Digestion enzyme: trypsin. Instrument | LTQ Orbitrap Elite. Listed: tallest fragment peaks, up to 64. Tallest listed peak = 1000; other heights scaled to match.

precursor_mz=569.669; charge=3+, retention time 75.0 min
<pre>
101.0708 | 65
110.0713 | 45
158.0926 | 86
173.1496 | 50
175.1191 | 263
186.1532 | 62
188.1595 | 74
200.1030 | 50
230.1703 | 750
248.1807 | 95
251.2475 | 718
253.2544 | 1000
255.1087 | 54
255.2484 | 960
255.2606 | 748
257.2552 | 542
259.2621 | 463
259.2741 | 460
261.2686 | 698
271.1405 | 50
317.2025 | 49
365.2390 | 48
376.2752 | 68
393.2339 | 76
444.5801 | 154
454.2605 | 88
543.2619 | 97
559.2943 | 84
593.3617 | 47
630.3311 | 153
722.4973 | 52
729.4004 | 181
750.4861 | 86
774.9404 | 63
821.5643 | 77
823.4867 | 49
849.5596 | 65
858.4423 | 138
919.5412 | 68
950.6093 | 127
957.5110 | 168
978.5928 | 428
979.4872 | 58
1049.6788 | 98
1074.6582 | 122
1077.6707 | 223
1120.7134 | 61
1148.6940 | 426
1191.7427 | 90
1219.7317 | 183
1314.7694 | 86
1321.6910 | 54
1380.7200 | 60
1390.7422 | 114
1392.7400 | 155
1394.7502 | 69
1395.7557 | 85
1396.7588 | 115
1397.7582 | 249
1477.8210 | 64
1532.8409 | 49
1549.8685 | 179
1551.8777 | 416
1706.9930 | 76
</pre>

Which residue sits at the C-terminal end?
That is arginine (R).

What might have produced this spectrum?
[+229.1629]-YK[+229.1629]VEVAAQANR 99%

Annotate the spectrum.
101.0708: Imm-Q, 158.0926: y1-NH3, 175.1191: y1, 230.1703: cleaved tag, 271.1405: int. AAQ, 365.2390: a1, 393.2339: b1, 559.2943: y5, 630.3311: y6, 722.4973: a2, 729.4004: y7, 750.4861: b2, 821.5643: a3, 849.5596: b3, 858.4423: y8, 950.6093: a4, 957.5110: y9, 978.5928: b4, 1049.6788: a5, 1077.6707: b5, 1314.7694: y10, 1706.9930: parent

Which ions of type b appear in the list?
b1, b2, b3, b4 and b5.

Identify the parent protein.
14-3-3 protein gamma/eta (MGAL_10B084759, A0A8B6CDR3), residues 133 to 143.